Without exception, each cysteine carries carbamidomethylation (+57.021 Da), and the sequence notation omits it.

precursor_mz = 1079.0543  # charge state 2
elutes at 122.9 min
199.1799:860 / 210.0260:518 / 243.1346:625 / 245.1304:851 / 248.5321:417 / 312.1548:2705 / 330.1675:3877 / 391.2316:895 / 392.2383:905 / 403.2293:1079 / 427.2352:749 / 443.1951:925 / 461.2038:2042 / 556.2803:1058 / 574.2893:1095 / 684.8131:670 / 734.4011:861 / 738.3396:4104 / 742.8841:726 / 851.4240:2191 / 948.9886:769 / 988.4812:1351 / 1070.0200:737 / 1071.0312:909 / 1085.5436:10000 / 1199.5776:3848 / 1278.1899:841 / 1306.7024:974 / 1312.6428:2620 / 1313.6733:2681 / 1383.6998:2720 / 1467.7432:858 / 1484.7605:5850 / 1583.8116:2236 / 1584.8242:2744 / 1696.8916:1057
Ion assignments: y(4) (403.2293), y(7) +GYD (738.3396), y(8) +I (851.4240), y(9) +H (988.4812), y(10) +P (1085.5436), y(11) +N (1199.5776), y(12) +L (1312.6428), y(13) +A (1383.6998), y(14) +T (1484.7605), y(14)^2 (742.8841), y(15) +V (1583.8116), y(16) +L (1696.8916), b(3) +ESL (330.1675), b(4) +M (461.2038), b(5) +L (574.2893), y(14)-17 (1467.7432), b(3)-18 (312.1548), b(4)-18 (443.1951), b(5)-18 (556.2803), internal LM (245.1304), y(15) iso1 (1584.8242)
Best candidate: ESLMLVTALNPHIGYDNAAK 99%
Monoisotopic mass: 2156.0936 Da; Intensity explained: 80%; Bond coverage: 12 of 19; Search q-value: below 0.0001; Source protein: Probable fumarate hydratase, mitochondrial (fum-1, O17214); Location: 442-461; Protein's organism: Caenorhabditis elegans; Neutral mass: 2156.094 Da; Residues the ladder does not order: E1-L3, G14-D16, N17-K20

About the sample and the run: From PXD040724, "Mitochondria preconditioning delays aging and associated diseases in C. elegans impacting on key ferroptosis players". Derived from Caenorhabditis elegans. The digest was prepared with trypsin. The instrument used was Q Exactive.